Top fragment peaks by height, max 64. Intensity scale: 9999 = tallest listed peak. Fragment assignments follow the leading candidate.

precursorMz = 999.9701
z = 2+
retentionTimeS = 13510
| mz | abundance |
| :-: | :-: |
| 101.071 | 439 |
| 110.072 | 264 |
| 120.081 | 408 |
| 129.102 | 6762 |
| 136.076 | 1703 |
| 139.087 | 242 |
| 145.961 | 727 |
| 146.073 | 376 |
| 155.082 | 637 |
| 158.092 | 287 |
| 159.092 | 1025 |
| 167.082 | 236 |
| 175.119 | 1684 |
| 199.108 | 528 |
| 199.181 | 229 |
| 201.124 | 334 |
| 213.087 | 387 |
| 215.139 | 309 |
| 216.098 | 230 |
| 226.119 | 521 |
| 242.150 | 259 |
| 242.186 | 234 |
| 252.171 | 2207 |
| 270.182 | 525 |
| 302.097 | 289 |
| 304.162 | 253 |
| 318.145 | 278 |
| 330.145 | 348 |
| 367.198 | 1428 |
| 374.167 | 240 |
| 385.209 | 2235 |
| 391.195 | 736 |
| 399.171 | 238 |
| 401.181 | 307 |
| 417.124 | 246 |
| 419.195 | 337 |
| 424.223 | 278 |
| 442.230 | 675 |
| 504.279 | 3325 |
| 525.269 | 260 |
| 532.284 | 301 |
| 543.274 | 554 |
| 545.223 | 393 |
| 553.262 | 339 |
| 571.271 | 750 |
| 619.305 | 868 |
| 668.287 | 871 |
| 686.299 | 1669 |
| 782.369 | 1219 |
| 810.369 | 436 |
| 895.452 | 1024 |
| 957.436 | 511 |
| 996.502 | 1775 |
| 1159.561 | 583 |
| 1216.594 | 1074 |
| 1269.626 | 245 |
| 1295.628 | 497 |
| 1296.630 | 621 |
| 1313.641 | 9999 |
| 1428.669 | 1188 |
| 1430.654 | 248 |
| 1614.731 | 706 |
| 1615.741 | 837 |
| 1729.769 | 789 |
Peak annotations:
- imm Y, 136.076
- internal-PG, 155.082
- y1-NH3+, 158.092
- y1+, 175.119
- internal-LS, 201.124
- internal-DP, 213.087
- internal-TL, 215.139
- a2+, 242.186
- b2-H2O+, 252.171
- b2+, 270.182
- internal-DGE, 302.097
- y2+, 304.162
- internal-PGY, 318.145
- b3-H2O+, 367.198
- y3-NH3+, 374.167
- b3+, 385.209
- y3+, 391.195
- internal-DGED, 417.124
- internal-PGYT, 419.195
- b4-H2O+, 424.223
- b4+, 442.230
- y4+, 504.279
- b5-H2O+, 553.262
- b5+, 571.271
- y5+, 619.305
- b6-H2O+, 668.287
- b6+, 686.299
- y6+, 782.369
- y7+, 895.452
- y8+, 996.502
- y9+, 1159.561
- y10+, 1216.594
- y11-H2O+, 1295.628
- y11-H2O+ M+1, 1296.630
- y11+, 1313.641
- y12+, 1428.669
- y14+, 1614.731
- y14+ M+1, 1615.741
- y15+, 1729.769
Top candidate: (+27.99)-LKDGEDPGYTLYDLSER - fairly confident, 85%; else anything else - doubtful, 15%
Modifications: formylation on the N-terminus
Molecular formula: C87H131N21O33
Theoretical neutral mass: 1997.9218 Da
Precursor mass error: +1.9 ppm
Explained intensity: 73%
Bonds covered: 15 of 16
Neutral mass: 1997.926 Da

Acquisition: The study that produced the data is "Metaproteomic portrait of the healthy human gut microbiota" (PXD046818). Fecal samples from existing datasets; LC-MS/MS data-dependent label-free acquisition on Orbitrap instruments, no subcellular or offline peptide fractionation; preparation per original studies. The sample: organism: human gut metagenome; material: feces; clinical group: healthy. The peptides come from proteins digested with trypsin. MS/MS on orbitrap, fragmentation by HCD.